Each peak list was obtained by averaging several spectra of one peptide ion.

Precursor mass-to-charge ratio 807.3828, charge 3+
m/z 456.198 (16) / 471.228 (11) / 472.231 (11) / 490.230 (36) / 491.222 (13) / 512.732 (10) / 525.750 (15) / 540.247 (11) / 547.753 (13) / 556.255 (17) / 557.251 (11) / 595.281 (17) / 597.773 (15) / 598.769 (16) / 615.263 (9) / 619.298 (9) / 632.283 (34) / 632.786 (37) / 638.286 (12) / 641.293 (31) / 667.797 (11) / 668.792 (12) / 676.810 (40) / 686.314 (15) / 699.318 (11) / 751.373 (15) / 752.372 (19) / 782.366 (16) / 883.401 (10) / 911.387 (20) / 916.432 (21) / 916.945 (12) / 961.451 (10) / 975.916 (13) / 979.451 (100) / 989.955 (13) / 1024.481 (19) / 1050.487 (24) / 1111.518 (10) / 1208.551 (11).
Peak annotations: b8++ at 456.198, y4 at 471.228, y8++ at 490.230, b9++ at 512.732, y9++ at 525.750, b10-NH3++ at 547.753, b10++ at 556.255, b11-H2O++ at 597.773, b6 at 638.286, b12-H2O++ at 641.293, b13-H2O++ at 676.810, b7 at 751.373, a8 at 883.401, b8 at 911.387, y8-H2O at 961.451, y8 at 979.451, b9 at 1024.481, y9 at 1050.487, b10 at 1111.518, y11 at 1208.551
Match: NAHLSDIC(cam)ISTSAAPTYFPAHF, probability 90%
PTMs: carbamidomethylation on C8
Formula: C109H158N28O33S
Matched intensity: 59%
Bond coverage: 9 of 21

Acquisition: Organism(s): Zea mays. Fragmentation method: CID.